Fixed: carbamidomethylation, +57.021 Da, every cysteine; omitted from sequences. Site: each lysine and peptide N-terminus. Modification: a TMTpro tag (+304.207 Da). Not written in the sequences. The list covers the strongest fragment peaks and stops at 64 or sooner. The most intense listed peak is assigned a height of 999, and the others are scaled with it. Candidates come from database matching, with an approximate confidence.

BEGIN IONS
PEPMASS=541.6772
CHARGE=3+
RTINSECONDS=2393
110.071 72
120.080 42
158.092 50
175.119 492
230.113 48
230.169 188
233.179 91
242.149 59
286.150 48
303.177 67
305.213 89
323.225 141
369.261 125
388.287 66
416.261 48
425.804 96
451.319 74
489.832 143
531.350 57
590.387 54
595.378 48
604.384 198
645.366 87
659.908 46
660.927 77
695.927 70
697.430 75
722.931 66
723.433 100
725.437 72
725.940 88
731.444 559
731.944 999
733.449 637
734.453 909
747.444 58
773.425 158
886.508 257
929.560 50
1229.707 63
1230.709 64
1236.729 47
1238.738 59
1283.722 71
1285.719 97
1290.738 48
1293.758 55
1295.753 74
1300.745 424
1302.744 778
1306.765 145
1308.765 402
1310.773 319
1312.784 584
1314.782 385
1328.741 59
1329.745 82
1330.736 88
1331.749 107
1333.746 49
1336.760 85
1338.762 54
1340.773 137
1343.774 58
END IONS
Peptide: KIQTQLQR - 99%
Chemical formula: C59[13C]14H129N17[15N]4O19 | Calculated monoisotopic mass: 1622.0125 Da | Mass error: -1.7 ppm | Share of listed intensity explained: 19% | Backbone bonds with an ion: 6 of 7 | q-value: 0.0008 | Precursor neutral mass: 1622.010 Da
Fragment matches: 175.119 [y1+], 303.177 [y2+], 416.261 [y3+], 645.366 [y5+], 773.425 [y6+], 886.508 [y7+], 369.261 [b1++], 425.804 [b2++], 489.832 [b3++], 604.384 [b5++], 660.927 [b6++], 158.092 [y1-NH3+], 286.150 [y2-NH3+], 531.350 [b4-H2O++], 595.378 [b5-H2O++], 305.213 [intact tag]

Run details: Source organism: Homo sapiens. The peptides come from proteins digested with trypsin. MS instrument: Orbitrap Exploris 480 | fragmentation: HCD.